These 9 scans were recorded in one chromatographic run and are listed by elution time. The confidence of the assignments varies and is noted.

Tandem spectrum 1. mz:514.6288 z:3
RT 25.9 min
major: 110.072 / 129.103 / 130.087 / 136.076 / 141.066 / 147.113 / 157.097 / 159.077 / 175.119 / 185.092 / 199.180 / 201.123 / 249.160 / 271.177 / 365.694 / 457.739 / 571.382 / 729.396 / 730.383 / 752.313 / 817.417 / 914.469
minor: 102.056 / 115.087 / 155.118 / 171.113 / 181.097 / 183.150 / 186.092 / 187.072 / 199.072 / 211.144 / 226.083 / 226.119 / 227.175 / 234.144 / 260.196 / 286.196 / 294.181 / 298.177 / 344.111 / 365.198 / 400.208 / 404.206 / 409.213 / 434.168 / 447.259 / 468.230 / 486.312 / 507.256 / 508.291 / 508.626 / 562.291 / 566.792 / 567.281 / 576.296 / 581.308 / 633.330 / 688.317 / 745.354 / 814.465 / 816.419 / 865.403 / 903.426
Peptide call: ENNKLKENPTIIK picked at isotope +1
Certainty: highly likely
Elemental formula: C67H117N19O22; Explained intensity: 31%; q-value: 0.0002; Protein match: Phosphoglucomutase (pgm, Q186D0); Residues: 342-354
Peak labels: a1 at 102.056, y1-H2O at 129.103, y1-NH3 at 130.087, y1 at 147.113, b2-H2O at 226.083, y2 at 260.196, y5(2+) at 286.196, parent-H2O(3+) at 508.291, parent-NH3(3+) at 508.626, y5 at 571.382, b10-NH3(2+) at 576.296, b5-H2O at 581.308, y7 at 814.465

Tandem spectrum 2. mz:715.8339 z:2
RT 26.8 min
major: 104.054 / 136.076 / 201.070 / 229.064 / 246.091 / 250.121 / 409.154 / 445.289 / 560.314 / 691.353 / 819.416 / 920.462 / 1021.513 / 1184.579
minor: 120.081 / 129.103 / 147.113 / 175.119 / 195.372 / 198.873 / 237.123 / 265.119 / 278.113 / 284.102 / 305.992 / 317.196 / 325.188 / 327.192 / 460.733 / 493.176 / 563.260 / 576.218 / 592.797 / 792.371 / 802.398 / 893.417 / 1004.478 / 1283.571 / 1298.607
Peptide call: MNYTTQMDAARK picked at isotope +1
Certainty: almost certain
Elemental formula: C58H96N18O20S2; Explained intensity: 87%; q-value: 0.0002; Protein match: Phosphomethylpyrimidine synthase (thiC, Q186R0); Residues: 1-12
Peak labels: immonium M at 104.054, y1-H2O at 129.103, immonium Y at 136.076, y1 at 147.113, b2-NH3 at 229.064, internal YT-CO at 237.123, b2 at 246.091, internal NY-CO at 250.121, internal YT at 265.119, internal NY at 278.113, b3 at 409.154, y4 at 445.289, y8(2+) at 460.733, b4-NH3 at 493.176, y5 at 560.314, y10(2+) at 592.797, y6 at 691.353, y7-NH3 at 802.398, y7 at 819.416, y8 at 920.462, y9-NH3 at 1004.478, y9 at 1021.513, y10 at 1184.579, b11 at 1283.571, y11 at 1298.607

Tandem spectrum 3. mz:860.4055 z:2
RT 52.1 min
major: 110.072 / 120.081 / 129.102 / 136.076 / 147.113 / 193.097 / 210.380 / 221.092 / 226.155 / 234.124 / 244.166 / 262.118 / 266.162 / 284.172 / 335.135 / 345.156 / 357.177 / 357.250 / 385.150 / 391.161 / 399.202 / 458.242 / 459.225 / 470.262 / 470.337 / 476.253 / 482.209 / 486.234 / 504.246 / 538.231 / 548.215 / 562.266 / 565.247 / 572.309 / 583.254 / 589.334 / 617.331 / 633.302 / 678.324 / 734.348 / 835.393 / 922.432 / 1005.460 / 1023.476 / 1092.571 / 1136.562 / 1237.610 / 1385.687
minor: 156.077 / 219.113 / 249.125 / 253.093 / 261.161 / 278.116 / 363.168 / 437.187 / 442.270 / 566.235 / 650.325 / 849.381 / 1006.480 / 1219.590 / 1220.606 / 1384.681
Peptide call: GYNFTITSTTAYDHK picked at isotope +1
Certainty: almost certain
Elemental formula: C77H111N19O26; Explained intensity: 58%; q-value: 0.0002; Protein match: Spore cortex-lytic enzyme pre-pro-form (sleC, Q188Z5); Residues: 230-244
Peak labels: immonium H at 110.072, immonium F at 120.081, y1-H2O at 129.102, immonium Y at 136.076, y1 at 147.113, a2 at 193.097, b2 at 221.092, internal NF-CO at 234.124, internal FT at 249.125, internal DH at 253.093, internal NF at 262.118, y2-H2O at 266.162, internal YN at 278.116, y2 at 284.172, b3 at 335.135, internal NFT-H2O at 345.156, internal NFT at 363.168, y3 at 399.202, internal NFTI at 476.253, b4 at 482.209, y4 at 562.266, b5-H2O at 565.247, b5-NH3 at 566.235, b5 at 583.254, y5 at 633.302, b6-H2O at 678.324, y6 at 734.348, y7 at 835.393, y8 at 922.432, y9-H2O at 1005.460, y9 at 1023.476, y10 at 1136.562, y11-H2O at 1219.590, y11 at 1237.610, y12 at 1384.681, y12 iso1 at 1385.687

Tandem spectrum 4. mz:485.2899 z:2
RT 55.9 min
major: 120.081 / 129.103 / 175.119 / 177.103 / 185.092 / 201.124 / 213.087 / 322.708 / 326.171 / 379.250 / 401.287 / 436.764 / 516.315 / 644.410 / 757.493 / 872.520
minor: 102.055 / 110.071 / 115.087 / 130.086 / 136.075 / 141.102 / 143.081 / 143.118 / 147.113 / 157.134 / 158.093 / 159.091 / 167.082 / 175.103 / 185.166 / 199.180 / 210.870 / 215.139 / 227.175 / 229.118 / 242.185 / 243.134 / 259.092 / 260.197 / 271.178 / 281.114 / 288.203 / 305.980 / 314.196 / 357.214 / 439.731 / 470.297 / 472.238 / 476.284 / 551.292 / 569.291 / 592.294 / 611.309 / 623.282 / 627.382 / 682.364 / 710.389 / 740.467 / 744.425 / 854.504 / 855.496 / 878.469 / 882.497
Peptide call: PDLKDILR
Certainty: almost certain
Elemental formula: C43H76N12O13; Explained intensity: 74%; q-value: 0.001; Protein match: Spore-coat protein, manganese catalase (cotCB, Q189E4); Residues: 153-160
Peak labels: y1-NH3 at 158.093, y1 at 175.119, a2 at 185.092, internal IL-CO at 199.180, internal DL-CO at 201.124, b2 at 213.087, internal IL at 227.175, internal DL at 229.118, internal LK at 242.185, y2-NH3 at 271.178, y2 at 288.203, y5-NH3(2+) at 314.196, y5(2+) at 322.708, b3 at 326.171, internal DLK at 357.214, y6(2+) at 379.250, y3 at 401.287, y7(2+) at 436.764, internal LKDI at 470.297, internal DLKD at 472.238, parent-H2O(2+) at 476.284, y4 at 516.315, b5 at 569.291, y5-NH3 at 627.382, y5 at 644.410, y6-NH3 at 740.467, y6 at 757.493, y7-H2O at 854.504, y7-NH3 at 855.496, y7 at 872.520

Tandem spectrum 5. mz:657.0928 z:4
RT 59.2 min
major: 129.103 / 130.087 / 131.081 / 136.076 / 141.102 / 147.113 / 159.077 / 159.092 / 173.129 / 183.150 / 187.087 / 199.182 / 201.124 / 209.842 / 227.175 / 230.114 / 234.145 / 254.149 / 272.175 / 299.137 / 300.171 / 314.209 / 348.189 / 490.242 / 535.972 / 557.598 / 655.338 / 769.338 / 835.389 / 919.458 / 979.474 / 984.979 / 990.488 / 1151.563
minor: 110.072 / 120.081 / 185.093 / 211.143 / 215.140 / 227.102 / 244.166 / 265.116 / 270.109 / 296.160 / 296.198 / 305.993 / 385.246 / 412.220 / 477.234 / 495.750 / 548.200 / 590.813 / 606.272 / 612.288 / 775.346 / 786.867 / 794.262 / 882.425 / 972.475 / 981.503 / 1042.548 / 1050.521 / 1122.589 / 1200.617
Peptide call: TGASILIPEKDGKYTAPIYEESNK picked at isotope +1
Certainty: almost certain
Elemental formula: C117H186N28O40; Explained intensity: 58%; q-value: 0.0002; Protein match: N-acetylmuramoyl-L-alanine amidase (CD630_07840, Q189Y1); Residues: 197-220
Peak labels: y1-H2O at 129.103, y1-NH3 at 130.087, y2(2+) at 131.081, immonium Y at 136.076, y1 at 147.113, b2 at 159.077, internal SI-CO at 173.129, internal IP-CO at 183.150, internal IL-CO at 199.182, internal SI at 201.124, internal IP at 211.143, internal PE at 227.102, internal IL at 227.175, b3 at 230.114, internal SIL-H2O at 296.198, b4-H2O at 299.137, internal SIL at 314.209, y3 at 348.189, internal ASIL at 385.246, b5-H2O at 412.220, y4 at 477.234, y8(2+) at 490.242, y5 at 606.272, y6 at 769.338, y7 at 882.425, y8 at 979.474, y17(2+) at 984.979, y9 at 1050.521, y10 at 1151.563

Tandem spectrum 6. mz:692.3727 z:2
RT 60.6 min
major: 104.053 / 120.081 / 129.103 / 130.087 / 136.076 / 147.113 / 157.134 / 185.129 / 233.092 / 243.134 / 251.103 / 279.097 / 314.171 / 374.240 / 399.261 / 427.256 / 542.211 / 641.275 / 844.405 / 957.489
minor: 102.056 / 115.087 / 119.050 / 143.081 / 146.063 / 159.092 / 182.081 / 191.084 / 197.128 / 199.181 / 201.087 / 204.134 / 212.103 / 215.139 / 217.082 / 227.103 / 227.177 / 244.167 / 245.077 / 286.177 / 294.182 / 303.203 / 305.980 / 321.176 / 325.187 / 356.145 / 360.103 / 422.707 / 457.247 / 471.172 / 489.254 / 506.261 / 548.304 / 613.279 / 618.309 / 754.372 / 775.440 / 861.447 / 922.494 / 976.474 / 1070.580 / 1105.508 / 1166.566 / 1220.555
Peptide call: no peptide assigned

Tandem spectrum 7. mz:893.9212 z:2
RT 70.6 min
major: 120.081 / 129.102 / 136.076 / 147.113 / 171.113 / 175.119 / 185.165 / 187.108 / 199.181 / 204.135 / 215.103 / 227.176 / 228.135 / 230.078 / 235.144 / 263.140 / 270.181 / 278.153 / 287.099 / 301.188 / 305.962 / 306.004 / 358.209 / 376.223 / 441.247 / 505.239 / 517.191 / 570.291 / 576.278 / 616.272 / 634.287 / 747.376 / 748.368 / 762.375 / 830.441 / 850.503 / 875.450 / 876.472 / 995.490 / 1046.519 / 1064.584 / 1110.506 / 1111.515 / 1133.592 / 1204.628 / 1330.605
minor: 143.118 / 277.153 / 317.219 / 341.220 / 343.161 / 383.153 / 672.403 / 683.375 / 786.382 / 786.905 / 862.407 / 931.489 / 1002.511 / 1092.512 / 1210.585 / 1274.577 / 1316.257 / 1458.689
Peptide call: LLNDGYDTFIEM(ox)GPGK picked at isotope +1
Certainty: almost certain
Elemental formula: C79H120N18O27S; Explained intensity: 61%; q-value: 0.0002; Protein match: Malonyl CoA-acyl carrier protein transacylase (fabD, Q18B46); Residues: 261-276
Peak labels: immonium F at 120.081, y1-H2O at 129.102, immonium Y at 136.076, y1 at 147.113, y2-NH3 at 187.108, a2 at 199.181, y2 at 204.135, b2 at 227.176, internal LN at 228.135, internal ND at 230.078, internal NDG at 287.099, y3 at 301.188, b3 at 341.220, internal LND at 343.161, y4 at 358.209, y5-CH4SO at 441.247, y5 at 505.239, y6-CH4SO at 570.291, y6-H2O at 616.272, y6 at 634.287, y7-CH4SO at 683.375, y7 at 747.376, y8-CH4SO at 830.441, y9-CH4SO at 931.489, y9 at 995.490, y10-CH4SO at 1046.519, y10-H2O at 1092.512, y10 at 1110.506, y10 iso1 at 1111.515, y12 at 1330.605

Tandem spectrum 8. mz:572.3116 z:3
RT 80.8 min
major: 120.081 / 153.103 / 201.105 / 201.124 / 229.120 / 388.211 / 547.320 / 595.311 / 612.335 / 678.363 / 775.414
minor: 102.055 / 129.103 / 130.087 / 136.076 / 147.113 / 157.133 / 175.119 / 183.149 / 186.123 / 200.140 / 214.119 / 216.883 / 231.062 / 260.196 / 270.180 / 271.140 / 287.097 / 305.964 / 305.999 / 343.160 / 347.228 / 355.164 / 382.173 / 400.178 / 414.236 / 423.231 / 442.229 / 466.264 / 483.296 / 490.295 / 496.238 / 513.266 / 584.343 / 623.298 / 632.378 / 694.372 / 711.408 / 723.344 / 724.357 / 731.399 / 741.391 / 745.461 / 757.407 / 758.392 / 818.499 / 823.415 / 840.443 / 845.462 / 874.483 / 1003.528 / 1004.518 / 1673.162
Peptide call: VENVGLVEVPMGTTLR picked at isotope +1
Certainty: almost certain
Elemental formula: C74H128N20O24S; Explained intensity: 68%; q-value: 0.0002; Protein match: Iron-only hydrogenase,electron-transferring subunit HymB-like (CD630_34060, Q180Q4); Residues: 392-407
Peak labels: immonium E at 102.055, y1 at 175.119, y3-H2O(2+) at 186.123, a2 at 201.124, internal NV at 214.119, b2 at 229.120, internal VGL at 270.180, internal NVG at 271.140, b3 at 343.160, y7(2+) at 388.211, a4 at 414.236, b4 at 442.229, y4 at 490.295, y5 at 547.320, a6 at 584.343, b6-NH3 at 595.311, b6 at 612.335, y6 at 678.363, b7-NH3 at 694.372, b7 at 711.408, y7-H2O at 757.407, y7-NH3 at 758.392, y7 at 775.414, b8-NH3 at 823.415, b8 at 840.443, y8 at 874.483, y9 at 1003.528

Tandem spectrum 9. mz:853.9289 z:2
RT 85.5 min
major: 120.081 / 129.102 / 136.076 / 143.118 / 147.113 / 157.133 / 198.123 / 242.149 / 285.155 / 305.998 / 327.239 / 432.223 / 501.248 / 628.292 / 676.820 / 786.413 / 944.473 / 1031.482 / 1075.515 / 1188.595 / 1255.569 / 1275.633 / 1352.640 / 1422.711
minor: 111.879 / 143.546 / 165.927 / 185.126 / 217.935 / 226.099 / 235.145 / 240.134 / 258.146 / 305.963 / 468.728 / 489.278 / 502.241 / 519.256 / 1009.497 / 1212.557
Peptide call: (cam)-LNFSLMGTPAEGLSGR
Certainty: less likely
Peak labels: immonium F at 120.081, a1 at 143.118, internal GLS-H2O at 240.134, internal GLS at 258.146, b2 at 285.155, b3 at 432.223, y5 at 489.278, b4-H2O at 501.248, b4 at 519.256, y8 at 786.413, y10 at 944.473, y11 at 1075.515, y12 at 1188.595, y13 at 1275.633, y14 at 1422.711

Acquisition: Sample from Clostridioides difficile 630. Spore protein pellets in 8 M urea/100 mM NH4HCO3, sonicated, reduced (TCEP), alkylated (iodoacetamide), digested with Lys-C then trypsin, C18 desalted; nLC-1000 coupled to Q Exactive HF, DDA. Sample details: strain: 630; material: spores; extract: total spore proteins, urea 8 M. Peptides were generated by digestion with trypsin. Instrument: Q Exactive HF (fragmentation by HCD).